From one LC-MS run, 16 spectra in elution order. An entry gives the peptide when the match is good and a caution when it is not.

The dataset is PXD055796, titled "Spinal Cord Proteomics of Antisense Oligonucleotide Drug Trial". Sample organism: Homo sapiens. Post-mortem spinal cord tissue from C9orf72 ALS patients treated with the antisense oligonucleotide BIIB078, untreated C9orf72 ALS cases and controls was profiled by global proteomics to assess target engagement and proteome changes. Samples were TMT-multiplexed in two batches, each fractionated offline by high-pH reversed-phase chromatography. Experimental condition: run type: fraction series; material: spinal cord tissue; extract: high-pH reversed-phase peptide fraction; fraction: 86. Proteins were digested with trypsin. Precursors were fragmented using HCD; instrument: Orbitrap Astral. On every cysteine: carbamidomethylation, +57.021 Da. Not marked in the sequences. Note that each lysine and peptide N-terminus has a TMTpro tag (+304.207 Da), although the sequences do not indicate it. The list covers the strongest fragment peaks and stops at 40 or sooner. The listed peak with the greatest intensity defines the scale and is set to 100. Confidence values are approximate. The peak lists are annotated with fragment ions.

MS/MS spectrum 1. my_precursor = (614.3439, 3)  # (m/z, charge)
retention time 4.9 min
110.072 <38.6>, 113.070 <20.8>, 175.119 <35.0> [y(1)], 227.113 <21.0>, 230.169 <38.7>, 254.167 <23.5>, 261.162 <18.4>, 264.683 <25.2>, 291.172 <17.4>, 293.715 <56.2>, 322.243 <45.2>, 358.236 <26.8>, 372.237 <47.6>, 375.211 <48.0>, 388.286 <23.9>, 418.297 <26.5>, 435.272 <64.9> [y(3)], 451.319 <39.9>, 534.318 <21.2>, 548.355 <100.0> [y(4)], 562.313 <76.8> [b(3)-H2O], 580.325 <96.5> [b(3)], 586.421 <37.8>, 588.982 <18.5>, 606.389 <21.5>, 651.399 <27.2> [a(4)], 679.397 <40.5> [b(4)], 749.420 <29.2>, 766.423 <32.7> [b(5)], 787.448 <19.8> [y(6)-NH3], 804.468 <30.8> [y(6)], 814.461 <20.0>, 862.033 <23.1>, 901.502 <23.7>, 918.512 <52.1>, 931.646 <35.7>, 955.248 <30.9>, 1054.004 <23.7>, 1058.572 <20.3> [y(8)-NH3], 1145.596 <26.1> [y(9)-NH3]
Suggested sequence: STSVSRN[Deamidated]QQIFLR 85%
PTMs: deamidation on N7
Calculated monoisotopic mass: 1840.0128 Da
Source protein: Growth factor receptor-bound protein 2 (GRB2, P62993)
Protein's organism: Homo sapiens
Stretches of unproven order: S1-S3, R6-N7, F11-L12

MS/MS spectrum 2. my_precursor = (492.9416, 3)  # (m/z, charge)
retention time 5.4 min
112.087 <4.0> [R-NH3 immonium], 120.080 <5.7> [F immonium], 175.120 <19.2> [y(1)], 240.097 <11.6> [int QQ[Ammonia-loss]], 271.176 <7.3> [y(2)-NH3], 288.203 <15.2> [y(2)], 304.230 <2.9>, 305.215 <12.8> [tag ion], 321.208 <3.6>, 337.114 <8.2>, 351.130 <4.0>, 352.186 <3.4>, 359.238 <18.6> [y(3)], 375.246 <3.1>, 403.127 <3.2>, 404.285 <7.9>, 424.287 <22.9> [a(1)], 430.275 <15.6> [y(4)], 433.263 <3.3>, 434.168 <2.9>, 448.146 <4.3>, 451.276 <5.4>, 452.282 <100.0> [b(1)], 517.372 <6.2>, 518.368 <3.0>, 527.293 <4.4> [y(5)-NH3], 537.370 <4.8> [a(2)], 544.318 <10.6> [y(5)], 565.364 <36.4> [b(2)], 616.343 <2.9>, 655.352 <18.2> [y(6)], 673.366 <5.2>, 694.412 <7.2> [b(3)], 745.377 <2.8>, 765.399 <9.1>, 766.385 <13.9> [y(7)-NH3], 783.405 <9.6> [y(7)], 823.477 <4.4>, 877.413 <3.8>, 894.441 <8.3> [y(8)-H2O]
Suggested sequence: FLEQQ[Ammonia-loss]NAALR 40% / FLEQ[Ammonia-loss]QNAALR 30% / FLEQQN[Ammonia-loss]AALR 5%

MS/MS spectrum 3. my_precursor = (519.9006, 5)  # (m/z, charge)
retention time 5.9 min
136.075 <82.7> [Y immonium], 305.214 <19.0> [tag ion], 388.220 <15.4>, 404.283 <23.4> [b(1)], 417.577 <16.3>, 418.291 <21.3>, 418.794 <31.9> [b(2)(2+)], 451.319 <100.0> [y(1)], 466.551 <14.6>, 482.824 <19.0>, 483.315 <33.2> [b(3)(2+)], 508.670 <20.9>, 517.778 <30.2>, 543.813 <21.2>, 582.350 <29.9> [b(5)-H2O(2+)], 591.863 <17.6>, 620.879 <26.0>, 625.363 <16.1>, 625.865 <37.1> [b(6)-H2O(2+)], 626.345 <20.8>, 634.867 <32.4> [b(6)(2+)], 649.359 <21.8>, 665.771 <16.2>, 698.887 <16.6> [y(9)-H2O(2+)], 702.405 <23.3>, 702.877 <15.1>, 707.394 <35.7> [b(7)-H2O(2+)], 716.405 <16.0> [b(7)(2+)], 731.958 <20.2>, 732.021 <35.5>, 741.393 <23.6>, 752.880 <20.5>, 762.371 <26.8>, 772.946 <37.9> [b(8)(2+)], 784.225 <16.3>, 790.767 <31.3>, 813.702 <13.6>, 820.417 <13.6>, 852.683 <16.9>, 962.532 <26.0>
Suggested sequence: VKEESSYILESN[Deamidated]RK 80% / VKEESSYILESNRK as its M+1 isotope 10%
Source protein: Protein RUFY3 (RUFY3, Q7L099)
Protein's organism: Homo sapiens

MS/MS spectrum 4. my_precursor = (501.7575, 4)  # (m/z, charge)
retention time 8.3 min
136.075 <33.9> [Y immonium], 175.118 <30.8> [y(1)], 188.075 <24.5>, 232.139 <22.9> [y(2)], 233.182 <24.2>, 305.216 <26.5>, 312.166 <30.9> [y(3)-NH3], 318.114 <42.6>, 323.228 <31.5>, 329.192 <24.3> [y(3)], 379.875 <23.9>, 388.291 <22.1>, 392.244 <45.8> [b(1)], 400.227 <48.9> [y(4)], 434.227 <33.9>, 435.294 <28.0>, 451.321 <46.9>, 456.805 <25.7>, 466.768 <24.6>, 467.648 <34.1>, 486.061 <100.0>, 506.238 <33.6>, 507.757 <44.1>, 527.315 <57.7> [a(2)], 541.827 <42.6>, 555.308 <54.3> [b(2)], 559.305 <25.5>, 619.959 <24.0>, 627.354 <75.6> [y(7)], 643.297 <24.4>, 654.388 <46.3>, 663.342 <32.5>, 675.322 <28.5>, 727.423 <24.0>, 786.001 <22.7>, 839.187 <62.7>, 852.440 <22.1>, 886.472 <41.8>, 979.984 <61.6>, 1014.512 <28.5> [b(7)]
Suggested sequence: SYVSSGEMMVGGLAPGR as its M+2 isotope 99%
PTMs: only the fixed ones
Calculated monoisotopic mass: 2000.9984 Da
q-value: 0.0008
Source protein: Glial fibrillary acidic protein (GFAP, P14136)
Protein's organism: Homo sapiens
Stretches of unproven order: V3-E7, M8-V10, G11-L13

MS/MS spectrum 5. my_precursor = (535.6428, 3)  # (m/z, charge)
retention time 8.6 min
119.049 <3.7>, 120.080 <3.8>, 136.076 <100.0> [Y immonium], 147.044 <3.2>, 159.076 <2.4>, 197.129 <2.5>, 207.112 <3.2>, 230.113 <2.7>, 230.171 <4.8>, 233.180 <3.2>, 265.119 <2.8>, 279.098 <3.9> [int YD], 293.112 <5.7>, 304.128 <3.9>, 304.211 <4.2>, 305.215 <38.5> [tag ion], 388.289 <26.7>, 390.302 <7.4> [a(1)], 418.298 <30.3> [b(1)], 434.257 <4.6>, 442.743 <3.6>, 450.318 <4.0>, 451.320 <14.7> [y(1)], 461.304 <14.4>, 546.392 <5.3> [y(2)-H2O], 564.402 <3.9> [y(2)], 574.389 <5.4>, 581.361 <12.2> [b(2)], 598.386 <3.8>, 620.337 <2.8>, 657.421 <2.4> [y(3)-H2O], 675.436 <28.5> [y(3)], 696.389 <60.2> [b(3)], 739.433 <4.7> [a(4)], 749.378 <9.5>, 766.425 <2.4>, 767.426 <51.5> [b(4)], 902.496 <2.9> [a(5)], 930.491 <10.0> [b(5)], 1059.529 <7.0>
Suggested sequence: LYDAYE[Dehydrated]LK 70%

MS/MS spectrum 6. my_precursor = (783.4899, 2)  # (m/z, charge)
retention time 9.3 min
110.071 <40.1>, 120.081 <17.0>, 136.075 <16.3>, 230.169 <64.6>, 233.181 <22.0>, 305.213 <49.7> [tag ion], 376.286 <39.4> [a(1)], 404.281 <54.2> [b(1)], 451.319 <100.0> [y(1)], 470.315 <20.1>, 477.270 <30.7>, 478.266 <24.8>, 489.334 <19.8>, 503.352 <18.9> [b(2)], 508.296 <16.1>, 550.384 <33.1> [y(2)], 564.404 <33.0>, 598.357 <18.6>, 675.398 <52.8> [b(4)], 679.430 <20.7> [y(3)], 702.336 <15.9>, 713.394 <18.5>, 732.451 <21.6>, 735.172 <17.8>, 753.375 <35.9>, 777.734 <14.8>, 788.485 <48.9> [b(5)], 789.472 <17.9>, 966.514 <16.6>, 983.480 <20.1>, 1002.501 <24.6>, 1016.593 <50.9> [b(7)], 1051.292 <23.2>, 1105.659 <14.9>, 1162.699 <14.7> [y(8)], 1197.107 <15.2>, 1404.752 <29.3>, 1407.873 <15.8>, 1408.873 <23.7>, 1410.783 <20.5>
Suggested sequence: VVGDLVEVK 80% / VVGDIVEVK 15%

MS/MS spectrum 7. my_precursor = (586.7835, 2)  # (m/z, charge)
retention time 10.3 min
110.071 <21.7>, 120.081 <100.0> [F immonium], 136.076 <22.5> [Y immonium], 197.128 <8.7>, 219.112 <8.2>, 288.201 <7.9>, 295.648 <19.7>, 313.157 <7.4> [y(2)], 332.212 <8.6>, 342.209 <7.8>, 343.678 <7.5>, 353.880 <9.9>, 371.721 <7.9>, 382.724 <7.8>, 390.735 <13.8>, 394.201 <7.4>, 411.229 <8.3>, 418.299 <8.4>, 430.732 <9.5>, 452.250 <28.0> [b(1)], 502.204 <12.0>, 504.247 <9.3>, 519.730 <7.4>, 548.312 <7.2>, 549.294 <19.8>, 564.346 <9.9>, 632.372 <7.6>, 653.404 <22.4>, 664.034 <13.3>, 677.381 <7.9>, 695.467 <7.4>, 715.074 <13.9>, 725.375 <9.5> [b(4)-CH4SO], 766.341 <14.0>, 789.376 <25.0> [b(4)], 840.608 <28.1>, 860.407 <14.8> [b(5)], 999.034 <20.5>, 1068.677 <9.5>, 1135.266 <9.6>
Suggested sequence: M[Oxidation]SSYAFF 95%
PTMs: oxidation on M1
Calculated monoisotopic mass: 1171.5544 Da
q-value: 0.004
Specificity: one end was not made by the enzyme
Stretches of unproven order: S2-Y4

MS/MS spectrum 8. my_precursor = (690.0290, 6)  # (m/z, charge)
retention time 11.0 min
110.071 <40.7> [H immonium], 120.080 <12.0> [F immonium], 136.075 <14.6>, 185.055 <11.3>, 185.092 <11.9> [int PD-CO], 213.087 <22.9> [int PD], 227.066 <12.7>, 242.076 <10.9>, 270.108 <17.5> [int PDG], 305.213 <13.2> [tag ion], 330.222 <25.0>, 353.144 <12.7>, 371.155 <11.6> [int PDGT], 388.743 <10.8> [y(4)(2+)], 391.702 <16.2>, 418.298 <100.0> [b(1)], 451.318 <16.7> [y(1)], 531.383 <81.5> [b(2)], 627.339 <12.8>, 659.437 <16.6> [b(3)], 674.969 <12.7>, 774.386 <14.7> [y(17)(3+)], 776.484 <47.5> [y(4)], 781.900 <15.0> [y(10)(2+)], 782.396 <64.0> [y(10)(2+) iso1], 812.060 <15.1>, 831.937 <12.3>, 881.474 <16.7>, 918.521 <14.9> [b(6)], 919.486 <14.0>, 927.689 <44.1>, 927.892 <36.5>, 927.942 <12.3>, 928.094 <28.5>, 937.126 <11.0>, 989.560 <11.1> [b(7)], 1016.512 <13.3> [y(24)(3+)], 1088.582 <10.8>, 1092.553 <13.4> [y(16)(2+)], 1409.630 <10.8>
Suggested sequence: LLQDSGAPDGTLNIIHGQHEAVNFICDHPDIK as its M+2 isotope 90%
PTMs: only the fixed ones
Calculated monoisotopic mass: 4132.1297 Da
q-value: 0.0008
Source protein: Methylmalonate-semialdehyde/malonate-semialdehyde dehydrogenase [acylating], mitochondrial (ALDH6A1, Q02252)
Protein's organism: Homo sapiens
Stretches of unproven order: D4-G6, D9-I15, G17-V22, N23-H28, P29-I31

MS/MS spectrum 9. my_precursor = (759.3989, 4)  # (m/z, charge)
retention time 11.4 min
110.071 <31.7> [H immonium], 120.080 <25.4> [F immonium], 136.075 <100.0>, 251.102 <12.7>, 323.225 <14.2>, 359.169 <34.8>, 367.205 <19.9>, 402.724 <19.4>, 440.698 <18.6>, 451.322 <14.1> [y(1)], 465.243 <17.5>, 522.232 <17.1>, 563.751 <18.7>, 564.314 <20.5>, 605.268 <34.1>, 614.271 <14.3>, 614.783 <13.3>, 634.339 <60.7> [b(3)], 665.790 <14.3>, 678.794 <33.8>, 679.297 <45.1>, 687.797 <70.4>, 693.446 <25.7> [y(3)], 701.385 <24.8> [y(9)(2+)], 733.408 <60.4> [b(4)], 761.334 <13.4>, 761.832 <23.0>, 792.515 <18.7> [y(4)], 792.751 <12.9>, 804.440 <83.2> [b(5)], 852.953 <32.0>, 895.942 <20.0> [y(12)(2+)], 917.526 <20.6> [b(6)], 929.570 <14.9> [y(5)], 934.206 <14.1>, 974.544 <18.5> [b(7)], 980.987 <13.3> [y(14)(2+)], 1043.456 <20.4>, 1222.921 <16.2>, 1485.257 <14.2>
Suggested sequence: EEAVALGVGLCNN[Deamidated]GFMHHVLEK as its M+1 isotope 80% / EEAVALGVGLCN[Deamidated]NGFMHHVLEK as its M+1 isotope 10%
Source protein: Phosphatidylinositol 3,4,5-trisphosphate-dependent Rac exchanger 1 protein (PREX1, Q8TCU6)
Protein's organism: Homo sapiens

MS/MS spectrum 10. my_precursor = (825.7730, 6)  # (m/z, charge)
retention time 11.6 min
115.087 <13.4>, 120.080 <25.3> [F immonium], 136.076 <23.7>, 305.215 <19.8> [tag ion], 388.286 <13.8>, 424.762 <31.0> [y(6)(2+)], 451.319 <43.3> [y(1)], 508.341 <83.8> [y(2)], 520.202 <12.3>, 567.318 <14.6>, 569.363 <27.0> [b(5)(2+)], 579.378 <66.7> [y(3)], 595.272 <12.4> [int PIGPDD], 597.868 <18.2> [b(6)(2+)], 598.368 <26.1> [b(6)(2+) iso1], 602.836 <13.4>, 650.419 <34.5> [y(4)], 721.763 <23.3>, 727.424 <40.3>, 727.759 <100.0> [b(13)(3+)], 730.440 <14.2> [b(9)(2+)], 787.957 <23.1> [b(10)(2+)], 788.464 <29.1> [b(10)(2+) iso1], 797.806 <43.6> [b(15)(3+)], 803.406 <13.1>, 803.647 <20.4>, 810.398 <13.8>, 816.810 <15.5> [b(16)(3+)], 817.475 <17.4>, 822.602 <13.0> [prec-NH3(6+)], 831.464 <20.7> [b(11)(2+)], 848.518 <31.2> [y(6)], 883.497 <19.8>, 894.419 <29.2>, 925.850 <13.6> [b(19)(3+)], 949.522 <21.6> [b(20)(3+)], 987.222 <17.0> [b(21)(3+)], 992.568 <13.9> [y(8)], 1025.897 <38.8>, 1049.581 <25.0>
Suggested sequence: KEGITGPPADSSKPIGPDDAIDALSSDFTCGSPTAAGK as its M+2 isotope 90%
PTMs: only the fixed ones
Calculated monoisotopic mass: 4946.5965 Da
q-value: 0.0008
Source protein: Calpastatin (CAST, P20810)
Protein's organism: Homo sapiens
Stretches of unproven order: K1-T5, P7-A9, S12-K13, P14-I15, P17-D19, D22-C30, G31-S32, P33-T34

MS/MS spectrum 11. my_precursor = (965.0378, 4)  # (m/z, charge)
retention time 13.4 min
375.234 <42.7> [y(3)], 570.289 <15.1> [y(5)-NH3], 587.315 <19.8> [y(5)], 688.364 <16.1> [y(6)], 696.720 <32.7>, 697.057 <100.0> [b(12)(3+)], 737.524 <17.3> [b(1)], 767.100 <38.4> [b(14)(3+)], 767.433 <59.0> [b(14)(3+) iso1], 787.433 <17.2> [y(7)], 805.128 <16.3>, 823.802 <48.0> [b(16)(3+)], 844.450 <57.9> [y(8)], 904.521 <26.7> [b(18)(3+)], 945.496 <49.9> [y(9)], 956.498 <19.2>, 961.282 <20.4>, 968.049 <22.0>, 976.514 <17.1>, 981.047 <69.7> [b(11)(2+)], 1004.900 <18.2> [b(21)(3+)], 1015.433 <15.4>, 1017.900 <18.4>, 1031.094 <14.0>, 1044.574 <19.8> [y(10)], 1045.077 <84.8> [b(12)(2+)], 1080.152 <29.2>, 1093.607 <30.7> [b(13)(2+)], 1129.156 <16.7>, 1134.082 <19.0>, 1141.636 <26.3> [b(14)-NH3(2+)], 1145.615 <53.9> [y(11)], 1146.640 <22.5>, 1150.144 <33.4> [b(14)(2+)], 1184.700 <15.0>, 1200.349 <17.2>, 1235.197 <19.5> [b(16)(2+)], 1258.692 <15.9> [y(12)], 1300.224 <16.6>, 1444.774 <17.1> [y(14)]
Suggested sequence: KEEPPRPEFLEQPLLGELTVTGVTPDSLR as its M+1 isotope 99%
PTMs: only the fixed ones
Calculated monoisotopic mass: 3855.1279 Da
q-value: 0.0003
Source protein: Tenascin-X (TNXB, P22105)
Protein's organism: Homo sapiens
Stretches of unproven order: E2-E11, P25-D26, S27-R29

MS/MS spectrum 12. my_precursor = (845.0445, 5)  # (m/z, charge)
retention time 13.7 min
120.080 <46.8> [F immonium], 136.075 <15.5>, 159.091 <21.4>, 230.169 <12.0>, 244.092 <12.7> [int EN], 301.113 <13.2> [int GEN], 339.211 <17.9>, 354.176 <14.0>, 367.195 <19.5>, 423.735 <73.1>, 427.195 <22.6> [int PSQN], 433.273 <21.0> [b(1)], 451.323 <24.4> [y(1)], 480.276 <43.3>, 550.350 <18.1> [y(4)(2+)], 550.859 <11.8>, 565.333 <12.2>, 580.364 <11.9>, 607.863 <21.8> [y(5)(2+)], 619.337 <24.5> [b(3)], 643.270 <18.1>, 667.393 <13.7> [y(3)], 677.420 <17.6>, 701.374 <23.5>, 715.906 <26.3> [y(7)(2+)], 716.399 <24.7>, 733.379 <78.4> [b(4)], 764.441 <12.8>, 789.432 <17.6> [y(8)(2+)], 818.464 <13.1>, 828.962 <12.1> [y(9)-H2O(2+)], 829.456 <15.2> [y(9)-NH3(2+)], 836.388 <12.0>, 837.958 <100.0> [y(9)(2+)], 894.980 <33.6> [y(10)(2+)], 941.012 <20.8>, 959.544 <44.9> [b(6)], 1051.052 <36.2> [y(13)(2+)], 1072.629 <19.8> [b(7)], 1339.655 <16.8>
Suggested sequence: QGENLILGFSIGGGIDQDPSQNPFSEDKTDK as its M+2 isotope 90%
PTMs: only the fixed ones
Calculated monoisotopic mass: 4218.1902 Da
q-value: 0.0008
Source protein: Tax1-binding protein 3 (TAX1BP3, O14907)
Protein's organism: Homo sapiens
Stretches of unproven order: G2-E3, G8-D18, P19-Q21, S25-E26, T29-D30

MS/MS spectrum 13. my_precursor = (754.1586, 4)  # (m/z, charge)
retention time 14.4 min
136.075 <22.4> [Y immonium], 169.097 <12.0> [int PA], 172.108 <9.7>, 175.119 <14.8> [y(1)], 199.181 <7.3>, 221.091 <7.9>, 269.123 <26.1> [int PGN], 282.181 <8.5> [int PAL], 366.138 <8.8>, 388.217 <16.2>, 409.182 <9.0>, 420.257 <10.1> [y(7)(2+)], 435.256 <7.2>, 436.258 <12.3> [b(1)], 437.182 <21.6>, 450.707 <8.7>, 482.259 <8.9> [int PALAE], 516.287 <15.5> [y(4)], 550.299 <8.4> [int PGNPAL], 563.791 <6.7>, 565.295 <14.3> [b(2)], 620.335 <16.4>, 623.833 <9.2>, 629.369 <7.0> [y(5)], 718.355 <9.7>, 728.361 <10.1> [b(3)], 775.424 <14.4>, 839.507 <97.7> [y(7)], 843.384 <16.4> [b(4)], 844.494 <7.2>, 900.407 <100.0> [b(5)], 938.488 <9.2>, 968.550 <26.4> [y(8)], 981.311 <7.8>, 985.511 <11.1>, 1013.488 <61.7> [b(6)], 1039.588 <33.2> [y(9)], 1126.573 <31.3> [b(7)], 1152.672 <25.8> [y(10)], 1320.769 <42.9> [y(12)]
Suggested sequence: MEYDGILIAGGPGNPALAEPLIQNVR as its M+1 isotope 99%
PTMs: only the fixed ones
Calculated monoisotopic mass: 3011.6075 Da
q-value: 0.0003
Source protein: Carbamoyl-phosphate synthase [ammonia], mitochondrial (CPS1, P31327)
Protein's organism: Homo sapiens
Stretches of unproven order: I8-N14, P15-A16, P20-L21, Q23-V25

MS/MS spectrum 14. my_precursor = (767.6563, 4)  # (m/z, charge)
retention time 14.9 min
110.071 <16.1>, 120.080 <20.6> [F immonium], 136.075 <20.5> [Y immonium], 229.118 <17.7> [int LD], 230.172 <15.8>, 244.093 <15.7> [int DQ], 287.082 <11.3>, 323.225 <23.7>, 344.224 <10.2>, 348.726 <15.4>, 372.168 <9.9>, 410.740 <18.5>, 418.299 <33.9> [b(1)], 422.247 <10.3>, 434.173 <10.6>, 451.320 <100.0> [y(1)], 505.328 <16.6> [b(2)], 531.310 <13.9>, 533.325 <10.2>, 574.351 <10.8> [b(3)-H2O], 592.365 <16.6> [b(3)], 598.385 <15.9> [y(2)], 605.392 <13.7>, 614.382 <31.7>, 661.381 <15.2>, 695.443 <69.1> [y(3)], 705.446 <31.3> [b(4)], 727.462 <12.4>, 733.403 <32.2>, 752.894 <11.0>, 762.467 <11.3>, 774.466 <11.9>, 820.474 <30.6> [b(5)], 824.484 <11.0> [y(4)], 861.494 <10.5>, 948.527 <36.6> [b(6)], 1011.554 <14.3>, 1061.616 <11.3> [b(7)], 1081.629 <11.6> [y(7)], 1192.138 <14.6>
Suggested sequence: ISSLDQLVEGESYVCGSIEPFK as its M+2 isotope 99%
PTMs: only the fixed ones
Calculated monoisotopic mass: 3064.5924 Da
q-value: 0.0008
Source protein: Serine/threonine-protein kinase DCLK1 (DCLK1, O15075)
Protein's organism: Homo sapiens
Stretches of unproven order: V8-C15, G16-I18

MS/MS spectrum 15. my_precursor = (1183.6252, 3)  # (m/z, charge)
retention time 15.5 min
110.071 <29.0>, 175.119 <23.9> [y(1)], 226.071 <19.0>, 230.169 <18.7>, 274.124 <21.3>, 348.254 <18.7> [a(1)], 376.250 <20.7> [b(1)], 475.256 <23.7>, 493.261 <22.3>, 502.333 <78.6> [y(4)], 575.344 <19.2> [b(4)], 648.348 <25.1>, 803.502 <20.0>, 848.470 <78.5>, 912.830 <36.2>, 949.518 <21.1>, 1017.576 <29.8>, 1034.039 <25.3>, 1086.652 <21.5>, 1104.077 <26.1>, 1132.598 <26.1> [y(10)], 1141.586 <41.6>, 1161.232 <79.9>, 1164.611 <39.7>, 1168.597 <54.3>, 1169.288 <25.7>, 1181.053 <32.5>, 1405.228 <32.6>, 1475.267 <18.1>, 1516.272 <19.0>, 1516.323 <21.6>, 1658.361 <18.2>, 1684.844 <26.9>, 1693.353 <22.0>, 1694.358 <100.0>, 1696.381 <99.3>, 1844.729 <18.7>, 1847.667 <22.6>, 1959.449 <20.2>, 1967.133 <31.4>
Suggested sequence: AAAGYAACLLPGAGARPEVEALDASLEDLLTR as its M+3 isotope 60%

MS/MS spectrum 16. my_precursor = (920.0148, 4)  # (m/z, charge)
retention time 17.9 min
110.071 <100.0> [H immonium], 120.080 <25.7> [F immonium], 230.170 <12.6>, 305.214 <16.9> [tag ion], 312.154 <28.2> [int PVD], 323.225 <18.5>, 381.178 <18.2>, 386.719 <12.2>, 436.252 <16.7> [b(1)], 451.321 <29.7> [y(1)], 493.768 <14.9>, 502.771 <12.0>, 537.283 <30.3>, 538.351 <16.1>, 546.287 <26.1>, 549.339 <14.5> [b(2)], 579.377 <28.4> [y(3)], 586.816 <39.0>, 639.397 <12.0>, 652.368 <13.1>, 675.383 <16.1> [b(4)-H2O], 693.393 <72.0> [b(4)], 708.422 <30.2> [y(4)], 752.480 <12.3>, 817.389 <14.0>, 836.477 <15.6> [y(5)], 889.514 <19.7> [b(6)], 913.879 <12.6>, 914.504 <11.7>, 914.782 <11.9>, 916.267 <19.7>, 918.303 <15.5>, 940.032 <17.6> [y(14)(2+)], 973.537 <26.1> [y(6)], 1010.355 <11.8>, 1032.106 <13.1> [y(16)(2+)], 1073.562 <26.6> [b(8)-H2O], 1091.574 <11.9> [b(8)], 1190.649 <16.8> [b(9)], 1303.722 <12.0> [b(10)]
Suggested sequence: MLGSPVDSVLFYAITTLHNLLLHQEGAK as its M+1 isotope 99%
PTMs: only the fixed ones
Calculated monoisotopic mass: 3675.0355 Da
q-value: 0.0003
Source protein: Catenin beta-1 (CTNNB1, P35222)
Protein's organism: Homo sapiens
Stretches of unproven order: G3-S4, P5-V6, D7-S8, F11-Y12, A13-I14, T15-L22, G26-A27